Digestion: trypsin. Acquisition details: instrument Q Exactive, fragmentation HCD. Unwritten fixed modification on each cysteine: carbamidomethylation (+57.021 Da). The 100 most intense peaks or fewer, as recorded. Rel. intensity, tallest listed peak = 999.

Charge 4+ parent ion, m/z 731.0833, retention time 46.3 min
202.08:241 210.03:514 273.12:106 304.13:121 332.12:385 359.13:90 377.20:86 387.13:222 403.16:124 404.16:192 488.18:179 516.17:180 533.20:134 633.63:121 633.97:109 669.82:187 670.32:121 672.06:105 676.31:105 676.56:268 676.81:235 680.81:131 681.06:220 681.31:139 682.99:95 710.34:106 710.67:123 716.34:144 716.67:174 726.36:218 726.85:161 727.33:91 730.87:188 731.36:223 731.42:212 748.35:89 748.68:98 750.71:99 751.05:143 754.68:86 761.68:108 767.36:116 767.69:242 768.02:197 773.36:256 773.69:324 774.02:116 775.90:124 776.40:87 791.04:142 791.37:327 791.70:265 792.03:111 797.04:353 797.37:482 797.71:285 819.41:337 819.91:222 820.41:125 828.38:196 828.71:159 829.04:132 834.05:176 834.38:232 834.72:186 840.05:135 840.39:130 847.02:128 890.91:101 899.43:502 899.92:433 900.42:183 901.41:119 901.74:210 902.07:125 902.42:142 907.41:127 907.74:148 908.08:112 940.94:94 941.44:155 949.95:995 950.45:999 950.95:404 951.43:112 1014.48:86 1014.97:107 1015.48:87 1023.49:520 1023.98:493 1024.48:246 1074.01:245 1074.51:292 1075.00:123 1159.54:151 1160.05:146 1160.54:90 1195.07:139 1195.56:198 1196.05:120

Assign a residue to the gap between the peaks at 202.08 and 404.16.
The gap amounts to 202.08; the matching residue is tryptophan (W) with oxidation at residue mass 202.07.

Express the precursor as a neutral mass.
Subtract 1.00728 from the m/z and multiply the result by 4: 2920.304 Da.

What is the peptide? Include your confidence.
#1 SNW[+15.9949]EAGNTFTCSVLHEGLHNHHTEK - 90%

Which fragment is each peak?
202.08 (b2) | 273.12 (internal GNT) | 304.13 (internal W[+15.9949]E-CO) | 332.12 (internal W[+15.9949]E) | 377.20 (y3) | 387.13 (b3-NH3) | 403.16 (internal W[+15.9949]EA) | 404.16 (b3) | 516.17 (b4-NH3) | 533.20 (b4) | 633.63 (y16^3) | 633.97 (y16^3 iso1) | 669.82 (y11^2) | 670.32 (y11^2 iso1) | 680.81 (y23^4) | 681.06 (y23^4 iso1) | 681.31 (y23^4 iso2) | 716.34 (y18^3) | 716.67 (y18^3 iso1) | 726.36 (y12^2) | 726.85 (y12^2 iso1) | 773.36 (y20^3) | 773.69 (y20^3 iso1) | 774.02 (y20^3 iso2) | 775.90 (y13^2) | 776.40 (y13^2 iso1) | 797.04 (y21^3) | 797.37 (y21^3 iso1) | 797.71 (y21^3 iso2) | 819.41 (y14^2) | 819.91 (y14^2 iso1) | 820.41 (y14^2 iso2) | 840.05 (y22^3) | 840.39 (y22^3 iso1) | 890.91 (y15-NH3^2) | 899.43 (y15^2) | 899.92 (y15^2 iso1) | 900.42 (y15^2 iso2) | 907.41 (y23^3) | 907.74 (y23^3 iso1) | 908.08 (y23^3 iso2) | 940.94 (y16-H2O^2) | 941.44 (y16-NH3^2) | 949.95 (y16^2) | 950.45 (y16^2 iso1) | 950.95 (y16^2 iso2) | 1014.48 (y17-H2O^2) | 1014.97 (y17-H2O^2 iso1) | 1015.48 (y17-H2O^2 iso2) | 1023.49 (y17^2) | 1023.98 (y17^2 iso1) | 1024.48 (y17^2 iso2) | 1074.01 (y18^2) | 1074.51 (y18^2 iso1) | 1075.00 (y18^2 iso2) | 1159.54 (y20^2) | 1160.05 (y20^2 iso1) | 1160.54 (y20^2 iso2) | 1195.07 (y21^2) | 1195.56 (y21^2 iso1)